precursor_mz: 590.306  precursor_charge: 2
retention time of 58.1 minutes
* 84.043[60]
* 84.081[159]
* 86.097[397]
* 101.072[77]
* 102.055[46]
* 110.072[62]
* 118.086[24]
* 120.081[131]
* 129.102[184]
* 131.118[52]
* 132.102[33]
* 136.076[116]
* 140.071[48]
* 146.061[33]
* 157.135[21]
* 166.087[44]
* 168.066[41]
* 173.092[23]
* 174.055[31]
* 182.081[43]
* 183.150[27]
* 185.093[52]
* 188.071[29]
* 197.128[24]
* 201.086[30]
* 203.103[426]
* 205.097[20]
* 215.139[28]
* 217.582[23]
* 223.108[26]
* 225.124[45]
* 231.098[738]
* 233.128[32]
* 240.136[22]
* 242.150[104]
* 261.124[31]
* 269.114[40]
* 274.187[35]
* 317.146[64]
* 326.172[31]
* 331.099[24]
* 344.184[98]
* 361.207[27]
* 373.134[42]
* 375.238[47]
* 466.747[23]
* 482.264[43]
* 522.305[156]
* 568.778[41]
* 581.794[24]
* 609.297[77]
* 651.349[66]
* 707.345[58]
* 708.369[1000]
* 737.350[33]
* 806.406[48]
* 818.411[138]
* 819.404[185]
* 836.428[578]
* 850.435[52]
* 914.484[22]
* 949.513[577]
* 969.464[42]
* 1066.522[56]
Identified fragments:
* 118.086 = y1
* 274.187 = y2
* 375.238 = y3
* 522.305 = y4
* 651.349 = y5
* 708.369 = y6
* 836.428 = y7
* 949.513 = y8
* 231.098 = b2
* 344.184 = b3
* 818.411 = y7-H2O
* 819.404 = y7-NH3
* 466.747 = y8-NH3^2
* 203.103 = a2
* 581.794 = p-NH3^2
* 242.150 = LQ internal
* 84.043 = Imm-E-H2O
* 86.097 = Imm-L/I
* 101.072 = Imm-Q
* 102.055 = Imm-E
* 120.081 = Imm-F
Hits: {"TELQGEFTRV": "99%"}
Modified residues: none
Chemical formula: C51H82N14O18
Monoisotopic mass: 1178.5932 Da
Bond coverage: 8 of 9
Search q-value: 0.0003
From protein: Protein FAM91A1 (FAM91A1, Q658Y4)
Species: Homo sapiens
Order taken from the database: T1-E2

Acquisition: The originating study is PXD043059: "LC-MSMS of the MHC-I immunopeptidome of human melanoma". Species: Homo sapiens. Recorded for this sample: extract: MHC class I immunoprecipitated peptides. Protease: none. The instrument used was orbitrap.